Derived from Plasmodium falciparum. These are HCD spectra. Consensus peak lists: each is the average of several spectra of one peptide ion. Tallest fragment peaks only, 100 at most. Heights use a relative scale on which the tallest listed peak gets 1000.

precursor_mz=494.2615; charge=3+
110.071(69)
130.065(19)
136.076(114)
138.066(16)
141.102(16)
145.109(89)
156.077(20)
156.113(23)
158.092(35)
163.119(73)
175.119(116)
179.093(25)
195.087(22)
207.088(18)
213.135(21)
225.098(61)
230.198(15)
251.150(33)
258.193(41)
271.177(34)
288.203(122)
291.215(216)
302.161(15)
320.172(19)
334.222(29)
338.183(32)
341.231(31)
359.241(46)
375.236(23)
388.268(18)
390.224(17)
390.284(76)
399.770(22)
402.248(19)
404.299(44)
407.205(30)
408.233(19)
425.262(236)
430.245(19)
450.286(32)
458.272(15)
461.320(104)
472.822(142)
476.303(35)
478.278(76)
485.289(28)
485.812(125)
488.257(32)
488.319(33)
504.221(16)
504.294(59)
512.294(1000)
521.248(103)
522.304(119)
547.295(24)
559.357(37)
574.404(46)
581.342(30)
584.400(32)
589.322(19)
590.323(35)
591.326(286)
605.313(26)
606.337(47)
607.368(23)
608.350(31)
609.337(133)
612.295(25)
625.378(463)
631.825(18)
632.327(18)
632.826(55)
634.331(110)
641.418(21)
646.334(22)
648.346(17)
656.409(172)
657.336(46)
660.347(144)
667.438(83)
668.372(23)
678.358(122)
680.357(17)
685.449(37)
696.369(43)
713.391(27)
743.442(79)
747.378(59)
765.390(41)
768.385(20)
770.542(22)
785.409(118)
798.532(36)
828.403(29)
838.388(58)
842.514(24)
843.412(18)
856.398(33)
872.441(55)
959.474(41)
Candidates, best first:
1) [+144.1021]-LTYSSC[+57.0215]LSHLR - confident, 99%
PTMs: an iTRAQ 4-plex tag on the N-terminus and carbamidomethylation on C6
Elemental formula: C61[13C]3H105N18[15N]O19S
Calculated mass: 1479.7626 Da
Explained intensity: 58%
Bonds covered: 10 of 10
Ions assigned: 175.119 = y(1) +R, 288.203 = y(2) +L, 425.262 = y(3) +H, 213.135 = y(3)++, 512.294 = y(4) +S, 625.378 = y(5) +L, 785.409 = y(6) +C[+57.0215], 872.441 = y(7) +S, 959.474 = y(8) +S, 612.295 = y(10)++ +TY, 258.193 = b(1) +[+144.1021]-L, 359.241 = b(2) +T, 522.304 = b(3) +Y, 609.337 = b(4) +S, 696.369 = b(5) +S, 856.398 = b(6) +C[+57.0215], 158.092 = y(1)-NH3, 271.177 = y(2)-NH3, 408.233 = y(3)-NH3, 607.368 = y(5)-H2O, 608.350 = y(5)-NH3, 768.385 = y(6)-NH3, 341.231 = b(2)-H2O, 504.294 = b(3)-H2O, 591.326 = b(4)-H2O, 678.358 = b(5)-H2O, 838.388 = b(6)-H2O, 230.198 = a(1), 581.342 = a(4), 668.372 = a(5), 828.403 = a(6), 488.257 = prec-H2O+++, 207.088 = internal-SH-H2O, 225.098 = internal-SH, 251.150 = internal-HL, 320.172 = internal-LSH-H2O, 338.183 = internal-LSH, 110.071 = imm H, 136.076 = imm Y, 145.109 = whole tag